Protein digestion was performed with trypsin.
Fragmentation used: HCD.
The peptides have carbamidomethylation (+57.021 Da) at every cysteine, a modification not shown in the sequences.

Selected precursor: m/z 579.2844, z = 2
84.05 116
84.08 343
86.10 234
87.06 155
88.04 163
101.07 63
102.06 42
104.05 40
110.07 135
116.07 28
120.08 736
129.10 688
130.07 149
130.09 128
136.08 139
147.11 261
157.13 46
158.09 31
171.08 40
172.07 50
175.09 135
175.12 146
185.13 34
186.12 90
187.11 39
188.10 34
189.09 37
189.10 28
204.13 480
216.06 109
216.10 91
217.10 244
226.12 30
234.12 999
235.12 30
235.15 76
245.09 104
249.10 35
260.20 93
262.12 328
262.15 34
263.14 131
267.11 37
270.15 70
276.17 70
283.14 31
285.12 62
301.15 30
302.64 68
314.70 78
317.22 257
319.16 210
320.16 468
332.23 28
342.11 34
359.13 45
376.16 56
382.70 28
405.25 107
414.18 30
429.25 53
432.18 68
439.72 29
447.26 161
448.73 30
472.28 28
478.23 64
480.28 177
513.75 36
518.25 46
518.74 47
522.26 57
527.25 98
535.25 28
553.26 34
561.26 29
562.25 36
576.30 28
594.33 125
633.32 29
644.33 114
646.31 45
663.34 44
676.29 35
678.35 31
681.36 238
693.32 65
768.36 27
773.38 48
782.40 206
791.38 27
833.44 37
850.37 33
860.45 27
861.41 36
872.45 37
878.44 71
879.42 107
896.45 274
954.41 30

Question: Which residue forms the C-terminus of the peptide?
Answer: K (lysine).

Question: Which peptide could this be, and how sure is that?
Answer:
* NFNTSFKDGK: 0.99

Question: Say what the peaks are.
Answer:
a2	234.12
F immonium	120.08
y1-18	129.10
y2	204.13
K-17 immonium	84.08
b2	262.12
y8	896.45
y1	147.11
y6	681.36
y3	319.16
y7	782.40
D immonium	88.04
y4	447.26
a1	87.06
y1-17	130.09
y5	594.33
y8-17	879.42
b2-17	245.09
int(NT)	216.10
y2-18	186.12
y8-18	878.44
int(FK)	276.17
int(SFKD)	478.23
y9(2+)	522.26
b3	376.16
y4-18	429.25
b3-17	359.13
y6-18	663.34
int(TS-18)	171.08
y2-17	187.11
int(TS)	189.09
y9-17(2+)	513.75
int(NT-28)	188.10
y3-18	301.15
y8(2+)	448.73
y8-18(2+)	439.72
y7-18(2+)	382.70

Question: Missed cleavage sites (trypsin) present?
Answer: n = 1; after K7.

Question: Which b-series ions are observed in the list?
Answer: b2 and b3.

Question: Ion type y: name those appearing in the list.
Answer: y1, y2, y3, y4, y5, y6, y7, y8 and y9.

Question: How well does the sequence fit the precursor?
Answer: Taking 579.2829 as the calculated m/z, the error equals +2.6 ppm.